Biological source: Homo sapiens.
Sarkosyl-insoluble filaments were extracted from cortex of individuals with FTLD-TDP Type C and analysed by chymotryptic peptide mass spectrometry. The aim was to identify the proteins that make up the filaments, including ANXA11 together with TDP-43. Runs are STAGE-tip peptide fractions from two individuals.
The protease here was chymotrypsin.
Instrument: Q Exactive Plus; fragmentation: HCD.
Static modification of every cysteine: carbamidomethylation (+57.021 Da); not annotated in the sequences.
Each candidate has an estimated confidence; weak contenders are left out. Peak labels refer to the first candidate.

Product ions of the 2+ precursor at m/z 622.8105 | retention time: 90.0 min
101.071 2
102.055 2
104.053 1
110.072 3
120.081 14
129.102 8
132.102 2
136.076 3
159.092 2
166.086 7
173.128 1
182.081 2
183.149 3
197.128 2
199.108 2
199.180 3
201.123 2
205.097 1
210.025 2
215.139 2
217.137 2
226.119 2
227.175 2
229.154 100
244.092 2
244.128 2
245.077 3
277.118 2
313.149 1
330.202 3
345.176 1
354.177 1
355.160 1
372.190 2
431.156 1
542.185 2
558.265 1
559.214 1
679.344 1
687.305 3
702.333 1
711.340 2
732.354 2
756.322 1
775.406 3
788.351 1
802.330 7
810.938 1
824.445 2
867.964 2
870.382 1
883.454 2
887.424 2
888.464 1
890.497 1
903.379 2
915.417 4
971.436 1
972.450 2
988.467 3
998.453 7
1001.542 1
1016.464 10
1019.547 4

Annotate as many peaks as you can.
132.102: y1 +L
229.154: y2 +P
330.202: y3 +T
244.128: b2 +KD
372.190: b3 +Q
558.265: b4 +W
687.305: b5 +E
802.330: b6 +D
915.417: b7 +L
1016.464: b8 +T
226.119: b2-H2O
354.177: b3-H2O
355.160: b3-NH3
998.453: b8-H2O
887.424: a7
988.467: a8
197.128: int(LT-H2O)
199.108: int(TP)
215.139: int(LT)
244.092: int(DQ)
245.077: int(ED)
431.156: int(WED)
559.214: int(DQWE)
101.071: imm Q
102.055: imm E
159.092: imm W

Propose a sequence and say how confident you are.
{"KDQWEDLTPL": "almost certain"}

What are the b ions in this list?
b2, b3, b4, b5, b6, b7 and b8.

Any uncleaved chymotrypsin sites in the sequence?
2 missed, following W4 and L7.

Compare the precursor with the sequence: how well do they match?
Error in ppm: -1.6 (calculated m/z 622.8115).

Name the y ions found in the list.
y1, y2 and y3.